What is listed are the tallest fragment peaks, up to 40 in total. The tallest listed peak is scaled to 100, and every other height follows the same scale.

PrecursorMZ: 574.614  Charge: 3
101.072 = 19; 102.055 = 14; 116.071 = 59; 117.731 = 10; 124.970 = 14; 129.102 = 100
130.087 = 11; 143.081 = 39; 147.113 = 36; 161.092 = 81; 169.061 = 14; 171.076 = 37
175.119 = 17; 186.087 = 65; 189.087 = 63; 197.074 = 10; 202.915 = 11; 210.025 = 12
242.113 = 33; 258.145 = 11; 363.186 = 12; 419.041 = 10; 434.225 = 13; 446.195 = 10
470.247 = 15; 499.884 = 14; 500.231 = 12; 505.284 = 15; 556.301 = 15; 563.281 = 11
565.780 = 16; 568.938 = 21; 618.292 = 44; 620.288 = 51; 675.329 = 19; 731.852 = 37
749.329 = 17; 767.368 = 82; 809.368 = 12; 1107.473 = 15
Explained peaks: y_1-H2O at 129.102, y_14++ at 767.368, a_2 at 161.092, int. AN at 186.087, b_2 at 189.087, y_6 at 620.288, y_11++ at 618.292, b_2-H2O at 171.076, y_13++ at 731.852, y_1 at 147.113, b_3-H2O at 242.113, p-NH3+++ at 568.938, Imm-Q at 101.072, y_7 at 749.329, y_10 at 1107.473, Imm-E at 102.055, y_4 at 434.225, y_3 at 363.186, y_1-NH3 at 130.087, y_2-H2O at 258.145
Interpretation: STANIKTEQEGEASEK
Confidence: confident
Modified residues: none | Theoretical neutral mass: 1720.8115 Da | Bond coverage: 9 of 15 | Source protein: Zinc finger protein 62 homolog (ZFP62, Q8NB50) | Order not shown by the fragments: S1-T2, N4-I5, T7-Q9, G11-E12, S14-E15

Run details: The biological source of the sample is Homo sapiens. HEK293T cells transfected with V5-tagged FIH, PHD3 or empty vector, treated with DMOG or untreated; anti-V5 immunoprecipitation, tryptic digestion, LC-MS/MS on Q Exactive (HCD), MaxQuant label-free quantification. Sample conditions: strain: HEK293T; medium: DMEM with 10% fetal calf serum and 2 mM glutamine; method: Q Exactive, HCD, label-free. Enzymatic digestion was performed using trypsin. Tandem mass spectra were obtained by HCD.